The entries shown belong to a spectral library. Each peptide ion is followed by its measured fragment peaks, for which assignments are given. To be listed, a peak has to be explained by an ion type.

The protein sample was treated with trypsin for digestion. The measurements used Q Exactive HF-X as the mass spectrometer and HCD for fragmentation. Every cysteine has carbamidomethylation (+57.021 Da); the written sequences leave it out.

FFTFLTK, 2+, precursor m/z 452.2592
756.438|6.0% [y6];
738.433|2.3% [y6-H2O];
609.369|13.8% [y5];
508.321|2.8% [y4];
463.262|1.4% [internal TFLT];
378.187|1.9% [b3-H2O];
362.212|1.8% [internal TFL];
361.249|3.4% [y3];
343.237|1.3% [y3-H2O];
295.148|2.6% [b2];
267.153|14.7% [a2];
248.164|5.8% [y2];
230.153|1.1% [y2-H2O];
147.115|11.0% [y1];
130.088|4.3% [y1-NH3];
129.104|5.4% [y1-H2O];
120.083|100.0% [imm(F)]
P(correct): 99%

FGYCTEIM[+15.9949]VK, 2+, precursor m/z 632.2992
1116.527|13.5% [y9];
1059.498|6.1% [y8];
1052.522|7.5% [y9-CH4SO];
896.433|28.1% [y7];
832.432|14.1% [y7-CH4SO];
736.401|32.3% [y6];
718.397|6.9% [y6-H2O];
672.405|10.0% [y6-CH4SO];
635.351|9.1% [y5];
506.308|10.3% [y4];
448.720|6.7% [y7++];
393.221|11.4% [y3];
368.165|8.5% [b3];
205.100|17.5% [b2];
177.104|7.8% [a2];
147.115|17.6% [y1];
136.078|100.0% [imm(Y)];
133.045|6.4% [imm(C(cam))];
130.088|6.6% [y1-NH3];
129.104|16.5% [y1-H2O];
120.083|55.8% [imm(F)];
102.057|20.1% [imm(E)]
P(correct): 99%